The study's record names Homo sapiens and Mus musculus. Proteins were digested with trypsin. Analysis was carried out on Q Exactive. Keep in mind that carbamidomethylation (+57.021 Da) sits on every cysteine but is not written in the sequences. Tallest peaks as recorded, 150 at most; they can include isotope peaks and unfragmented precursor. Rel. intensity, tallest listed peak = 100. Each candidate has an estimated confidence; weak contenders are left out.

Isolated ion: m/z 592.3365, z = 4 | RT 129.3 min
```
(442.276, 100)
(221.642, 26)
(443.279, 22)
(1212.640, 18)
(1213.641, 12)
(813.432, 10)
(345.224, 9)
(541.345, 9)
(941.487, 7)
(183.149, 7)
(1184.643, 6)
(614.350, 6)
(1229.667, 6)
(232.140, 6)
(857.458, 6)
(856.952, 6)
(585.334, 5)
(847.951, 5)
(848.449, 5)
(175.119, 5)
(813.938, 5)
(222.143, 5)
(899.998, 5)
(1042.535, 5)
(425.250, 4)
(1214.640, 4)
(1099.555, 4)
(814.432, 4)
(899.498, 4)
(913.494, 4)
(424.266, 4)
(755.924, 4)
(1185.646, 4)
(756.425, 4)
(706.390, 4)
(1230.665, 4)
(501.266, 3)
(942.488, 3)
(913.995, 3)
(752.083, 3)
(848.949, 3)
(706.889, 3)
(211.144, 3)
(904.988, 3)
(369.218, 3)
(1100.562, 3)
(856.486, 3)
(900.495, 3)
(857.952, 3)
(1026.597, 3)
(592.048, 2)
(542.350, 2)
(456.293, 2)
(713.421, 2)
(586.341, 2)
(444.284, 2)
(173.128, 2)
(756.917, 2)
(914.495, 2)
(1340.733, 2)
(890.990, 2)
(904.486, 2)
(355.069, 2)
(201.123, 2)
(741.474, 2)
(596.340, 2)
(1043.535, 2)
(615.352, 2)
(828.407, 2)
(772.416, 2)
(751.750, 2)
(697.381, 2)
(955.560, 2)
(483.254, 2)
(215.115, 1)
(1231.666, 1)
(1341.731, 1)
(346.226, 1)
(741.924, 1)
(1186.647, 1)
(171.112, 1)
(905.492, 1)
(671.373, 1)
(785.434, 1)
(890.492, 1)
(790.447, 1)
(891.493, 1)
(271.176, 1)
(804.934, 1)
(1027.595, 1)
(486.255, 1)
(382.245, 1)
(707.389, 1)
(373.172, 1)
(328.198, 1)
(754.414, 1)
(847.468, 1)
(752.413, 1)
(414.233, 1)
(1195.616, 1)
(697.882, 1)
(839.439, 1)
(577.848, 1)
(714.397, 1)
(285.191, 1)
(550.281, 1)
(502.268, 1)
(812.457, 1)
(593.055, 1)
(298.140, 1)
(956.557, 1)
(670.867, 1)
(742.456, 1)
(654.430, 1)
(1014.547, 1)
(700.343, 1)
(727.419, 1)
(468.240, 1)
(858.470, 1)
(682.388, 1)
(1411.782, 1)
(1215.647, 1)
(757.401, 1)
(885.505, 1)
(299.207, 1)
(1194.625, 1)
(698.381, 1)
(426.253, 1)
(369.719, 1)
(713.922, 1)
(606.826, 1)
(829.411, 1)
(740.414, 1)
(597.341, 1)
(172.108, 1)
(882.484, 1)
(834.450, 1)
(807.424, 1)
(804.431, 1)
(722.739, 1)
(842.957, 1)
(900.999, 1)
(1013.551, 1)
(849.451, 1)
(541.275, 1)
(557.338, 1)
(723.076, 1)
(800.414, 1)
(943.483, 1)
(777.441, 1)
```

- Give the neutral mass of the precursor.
  First m/z − 1.00728, then × 4: 2365.317 Da.

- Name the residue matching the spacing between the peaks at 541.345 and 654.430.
  The gap equals 113.085 and corresponds to leucine or isoleucine (L/I), which has a residue mass of 113.084.

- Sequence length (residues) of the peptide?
  22 residues long.

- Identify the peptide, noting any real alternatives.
  1) ISVREPMQTGIKAVDSLVPIGR, probability 0.99

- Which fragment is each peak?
  175.119 = y1; 232.140 = y2; 345.224 = y3; 442.276 = y4; 221.642 = y4(2+); 541.345 = y5; 271.176 = y5(2+); 654.430 = y6; 856.486 = y8; 955.560 = y9; 1026.597 = y10; 577.848 = y11(2+); 713.421 = y14(2+); 722.739 = y20(3+); 751.750 = y21(3+); 201.123 = b2; 456.293 = b4; 585.334 = b5; 682.388 = b6; 813.432 = b7; 941.487 = b8; 1042.535 = b9; 1099.555 = b10; 550.281 = b10(2+); 1212.640 = b11; 606.826 = b11(2+); 1340.733 = b12; 670.867 = b12(2+); 1411.782 = b13; 706.390 = b13(2+); 755.924 = b14(2+); 856.952 = b16(2+); 913.494 = b17(2+); 215.115 = y2-NH3; 328.198 = y3-NH3; 424.266 = y4-H2O; 425.250 = y4-NH3; 541.275 = b10-H2O(2+); 1194.625 = b11-H2O; 1195.616 = b11-NH3; 697.381 = b13-H2O(2+); 804.431 = b15-H2O(2+); 847.951 = b16-H2O(2+); 904.486 = b17-H2O(2+); 904.988 = b17-NH3(2+); 173.128 = a2; 557.338 = a5; 785.434 = a7; 1184.643 = a11; 171.112 = int. GI; 183.149 = int. PI-CO; 211.144 = int. PI; 299.207 = int. GIK; 373.172 = int. AVDS; 414.233 = int. KAVD; 222.143 = y4(2+) M+1; 346.226 = y3 M+1; 426.253 = y4-NH3 M+1; 443.279 = y4 M+1; 444.284 = y4 M+2; 542.350 = y5 M+1; 586.341 = b5 M+1; 671.373 = b12(2+) M+1; 697.882 = b13-H2O(2+) M+1; 698.381 = b13-H2O(2+) M+2; 706.889 = b13(2+) M+1; 707.389 = b13(2+) M+2; 713.922 = y14(2+) M+1; 723.076 = y20(3+) M+1; 752.083 = y21(3+) M+1; 752.413 = y21(3+) M+2; 756.425 = b14(2+) M+1; 804.934 = b15-H2O(2+) M+1; 814.432 = b7 M+1; 848.449 = b16-H2O(2+) M+1; 848.949 = b16-H2O(2+) M+2; 849.451 = b16-H2O(2+) M+3; 857.458 = b16(2+) M+1; 857.952 = b16(2+) M+2; 905.492 = b17-NH3(2+) M+1; 913.995 = b17(2+) M+1; 914.495 = b17(2+) M+2; 942.488 = b8 M+1; 943.483 = b8 M+2; 956.557 = y9 M+1; 1027.595 = y10 M+1; 1043.535 = b9 M+1; 1100.562 = b10 M+1; 1185.646 = a11 M+1; 1186.647 = a11 M+2; 1213.641 = b11 M+1; 1214.640 = b11 M+2; 1215.647 = b11 M+3; 1341.731 = b12 M+1